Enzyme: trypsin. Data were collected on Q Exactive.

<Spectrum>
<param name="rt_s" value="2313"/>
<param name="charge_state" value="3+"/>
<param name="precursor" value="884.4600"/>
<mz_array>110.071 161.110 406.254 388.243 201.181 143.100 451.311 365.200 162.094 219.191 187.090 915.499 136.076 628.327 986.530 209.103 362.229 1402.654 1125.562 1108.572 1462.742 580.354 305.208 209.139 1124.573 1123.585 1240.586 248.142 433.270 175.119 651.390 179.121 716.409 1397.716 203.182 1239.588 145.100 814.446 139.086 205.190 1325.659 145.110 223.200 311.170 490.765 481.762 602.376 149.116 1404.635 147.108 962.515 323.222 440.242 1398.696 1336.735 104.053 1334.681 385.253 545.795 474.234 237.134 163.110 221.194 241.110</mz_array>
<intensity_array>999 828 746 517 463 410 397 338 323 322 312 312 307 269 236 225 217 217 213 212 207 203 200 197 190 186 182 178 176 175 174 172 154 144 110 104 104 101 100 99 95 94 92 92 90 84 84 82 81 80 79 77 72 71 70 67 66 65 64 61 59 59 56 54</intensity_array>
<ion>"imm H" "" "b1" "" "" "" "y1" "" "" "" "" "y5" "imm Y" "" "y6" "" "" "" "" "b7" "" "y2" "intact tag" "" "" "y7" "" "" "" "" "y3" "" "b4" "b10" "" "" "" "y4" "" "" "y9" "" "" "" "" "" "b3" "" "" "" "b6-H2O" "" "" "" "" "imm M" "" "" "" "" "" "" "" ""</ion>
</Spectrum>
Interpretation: [iTRAQ8plex]-TPVNYTQFAAMHATYAEK[iTRAQ8plex] (99%)
Modified residues: an iTRAQ 8-plex tag on the N-terminus and an iTRAQ 8-plex tag on K18; Chemical formula: C106[13C]14H183N29[15N]2O34S; Calculated monoisotopic mass: 2650.3675 Da; Intensity explained: 37%; Bond coverage: 13 of 17; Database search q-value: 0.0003; Species: Ctenopharyngodon idella; Order not shown by the fragments: P2-V3, Y5-Q7, F8-A9